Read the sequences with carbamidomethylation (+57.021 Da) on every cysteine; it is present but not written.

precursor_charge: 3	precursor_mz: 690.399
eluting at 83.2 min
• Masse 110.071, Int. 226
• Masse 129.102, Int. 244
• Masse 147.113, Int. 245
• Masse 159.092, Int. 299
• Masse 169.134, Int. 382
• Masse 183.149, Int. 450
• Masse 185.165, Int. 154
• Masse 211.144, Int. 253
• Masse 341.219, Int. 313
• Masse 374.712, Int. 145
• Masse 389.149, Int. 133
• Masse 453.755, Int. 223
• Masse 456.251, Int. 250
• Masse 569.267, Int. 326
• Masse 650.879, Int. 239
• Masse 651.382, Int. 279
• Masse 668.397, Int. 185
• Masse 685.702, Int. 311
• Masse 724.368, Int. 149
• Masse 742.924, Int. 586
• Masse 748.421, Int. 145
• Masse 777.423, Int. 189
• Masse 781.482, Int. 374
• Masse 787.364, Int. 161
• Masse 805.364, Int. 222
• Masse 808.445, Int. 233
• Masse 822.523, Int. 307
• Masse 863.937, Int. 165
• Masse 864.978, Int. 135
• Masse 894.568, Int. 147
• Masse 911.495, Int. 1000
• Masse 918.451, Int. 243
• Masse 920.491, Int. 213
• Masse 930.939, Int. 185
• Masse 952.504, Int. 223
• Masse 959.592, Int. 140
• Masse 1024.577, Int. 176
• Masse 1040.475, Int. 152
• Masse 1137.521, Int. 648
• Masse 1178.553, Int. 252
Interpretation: VIQLMPSPIMHPLILNPR
Match probability: 90%
Not ruled out: -
Monoisotopic mass: 2068.1689 Da | Matched intensity: 28% | Cleavages seen: 6 of 17 | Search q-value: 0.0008 | Source protein: Transcription factor ETV6 (Etv6, P97360) | Residues: 259-276 | Taxon: Mus musculus | Neutral mass: 2068.175 Da | Order taken from the database: V1-Q3, P6-S7, P8-M10, P12-R18
Ion assignments: 822.52: y7 | 959.59: y8 | 650.88: y11(2+) | 742.92: y13(2+) | 808.45: y14(2+) | 864.98: y15(2+) | 341.22: b3 | 920.49: y16-17(2+) | 777.42: b14-17(2+) | 185.17: a2 | 110.07: immonium H | 651.38: y11(2+) 13C

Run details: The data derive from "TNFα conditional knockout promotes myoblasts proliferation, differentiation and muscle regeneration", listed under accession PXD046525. Material from Mus musculus was analysed. Experimental condition: material: primary myoblasts; genotype: floxed control (Tnf flox); time: 2 days differentiation; extract: nuclear protein fraction. Protease used: trypsin. How were the spectra acquired? On Orbitrap Exploris 480, using HCD.